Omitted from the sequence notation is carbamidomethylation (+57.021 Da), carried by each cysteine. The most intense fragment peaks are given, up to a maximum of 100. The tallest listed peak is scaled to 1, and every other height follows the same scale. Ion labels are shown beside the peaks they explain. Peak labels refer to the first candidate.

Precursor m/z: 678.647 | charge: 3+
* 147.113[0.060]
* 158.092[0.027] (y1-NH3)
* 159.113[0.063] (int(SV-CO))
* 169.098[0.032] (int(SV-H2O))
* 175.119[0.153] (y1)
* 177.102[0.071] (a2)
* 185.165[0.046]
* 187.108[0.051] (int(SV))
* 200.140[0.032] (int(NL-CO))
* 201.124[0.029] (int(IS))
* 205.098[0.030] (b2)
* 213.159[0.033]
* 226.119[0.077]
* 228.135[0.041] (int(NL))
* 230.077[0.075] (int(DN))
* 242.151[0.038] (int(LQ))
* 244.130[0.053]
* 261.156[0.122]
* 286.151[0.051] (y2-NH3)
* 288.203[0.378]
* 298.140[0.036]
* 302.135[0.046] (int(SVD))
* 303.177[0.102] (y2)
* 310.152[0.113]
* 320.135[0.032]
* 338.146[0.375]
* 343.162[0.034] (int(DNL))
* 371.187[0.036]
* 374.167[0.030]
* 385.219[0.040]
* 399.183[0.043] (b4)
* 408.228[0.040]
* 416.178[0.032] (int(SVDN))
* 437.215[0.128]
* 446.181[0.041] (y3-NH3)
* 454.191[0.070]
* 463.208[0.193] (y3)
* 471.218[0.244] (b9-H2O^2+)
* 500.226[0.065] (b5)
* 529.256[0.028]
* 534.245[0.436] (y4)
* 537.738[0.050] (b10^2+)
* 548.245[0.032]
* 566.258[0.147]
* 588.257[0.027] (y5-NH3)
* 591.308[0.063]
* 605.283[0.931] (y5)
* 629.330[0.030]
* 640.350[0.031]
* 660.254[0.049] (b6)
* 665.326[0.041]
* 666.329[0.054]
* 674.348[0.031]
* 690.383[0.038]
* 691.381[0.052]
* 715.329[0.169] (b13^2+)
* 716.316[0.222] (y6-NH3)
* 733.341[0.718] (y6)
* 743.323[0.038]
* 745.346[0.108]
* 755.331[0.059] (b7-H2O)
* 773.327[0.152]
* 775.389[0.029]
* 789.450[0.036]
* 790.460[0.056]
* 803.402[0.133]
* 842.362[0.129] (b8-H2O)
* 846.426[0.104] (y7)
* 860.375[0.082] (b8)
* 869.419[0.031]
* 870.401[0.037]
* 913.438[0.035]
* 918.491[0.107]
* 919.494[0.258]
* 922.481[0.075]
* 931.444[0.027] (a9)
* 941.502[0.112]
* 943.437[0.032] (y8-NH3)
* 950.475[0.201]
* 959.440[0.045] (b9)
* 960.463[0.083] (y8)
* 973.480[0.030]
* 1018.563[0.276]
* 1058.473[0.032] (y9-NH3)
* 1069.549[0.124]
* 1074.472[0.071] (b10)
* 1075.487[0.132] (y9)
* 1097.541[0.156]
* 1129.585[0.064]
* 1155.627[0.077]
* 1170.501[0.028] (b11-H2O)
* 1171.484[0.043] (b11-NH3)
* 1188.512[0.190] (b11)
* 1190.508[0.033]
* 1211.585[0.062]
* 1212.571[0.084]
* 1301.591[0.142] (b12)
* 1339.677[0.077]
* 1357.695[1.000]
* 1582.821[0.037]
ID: GFGHTCISVDNLQAACQR, 99%
Formula: C83H132N28O28S2
Calculated monoisotopic mass: 2032.9207 Da
Explained intensity: 48%
Bond coverage: 14 of 17
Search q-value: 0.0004
Taxon: Sordaria macrospora
Residues whose order the peaks leave open: G1-F2, G3-H4, I7-S8

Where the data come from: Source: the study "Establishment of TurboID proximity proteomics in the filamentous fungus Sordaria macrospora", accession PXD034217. Species: Sordaria macrospora. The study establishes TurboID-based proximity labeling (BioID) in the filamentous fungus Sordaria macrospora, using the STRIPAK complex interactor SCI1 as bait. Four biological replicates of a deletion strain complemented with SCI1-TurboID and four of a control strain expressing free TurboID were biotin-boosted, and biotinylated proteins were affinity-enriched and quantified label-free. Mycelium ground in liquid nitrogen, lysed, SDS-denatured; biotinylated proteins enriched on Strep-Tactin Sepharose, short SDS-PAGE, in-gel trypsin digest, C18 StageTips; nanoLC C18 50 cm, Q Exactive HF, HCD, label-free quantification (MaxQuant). Experimental condition: material: mycelium; medium: Sordaria Westergaard's medium with 50 nM biotin and 40 mg/L arginine; time: 4 days growth; treatment: biotin boost 10 µM, 30 min; extract: biotin affinity purification (Strep-Tactin). Proteolytic enzyme: trypsin. Spectrometer: Q Exactive HF. The peak lists were processed by MaxQuant, which moves fragments of known charge to their 1+ m/z.